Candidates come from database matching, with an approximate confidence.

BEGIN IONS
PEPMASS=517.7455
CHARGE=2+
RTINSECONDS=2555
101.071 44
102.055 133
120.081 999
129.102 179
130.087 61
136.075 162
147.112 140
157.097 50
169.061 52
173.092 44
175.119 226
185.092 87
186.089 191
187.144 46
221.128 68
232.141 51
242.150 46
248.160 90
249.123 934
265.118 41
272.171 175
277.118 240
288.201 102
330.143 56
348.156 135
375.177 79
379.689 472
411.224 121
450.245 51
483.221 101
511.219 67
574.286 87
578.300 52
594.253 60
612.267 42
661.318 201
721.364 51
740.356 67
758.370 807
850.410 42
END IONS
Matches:
  FEPSYYTK: 99%
Explained intensity: 78%
Bond coverage: 6 of 7
Source protein: Nuclear pore protein (AXG93_4360s1360, A0A176W2U5)
Position in protein: 490-497
Observed mass: 1033.476 Da
Order not fixed by the main ion series: F1-E2
Fragment matches: Imm-F (120.081), a2 (249.123), y6 (758.370), y6 2+ (379.689), b2 (277.118), y5 (661.318), y1-H2O (129.102), Imm-Y (136.075), y1 (147.112), internal-PSY (348.156), Imm-E (102.055), y3 (411.224), y2 (248.160), internal-PS (185.092), y4 (574.286), y6-H2O (740.356), internal-PSYY (511.219), y1-NH3 (130.087), internal-PSY-H2O (330.143), internal-PS-CO (157.097), internal-PSYYT (612.267), internal-YT (265.118)

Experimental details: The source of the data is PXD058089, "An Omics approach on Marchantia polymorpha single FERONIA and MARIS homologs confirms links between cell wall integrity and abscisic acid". Taxon: Marchantia polymorpha. Protease: trypsin. Acquired on Q Exactive Plus with HCD.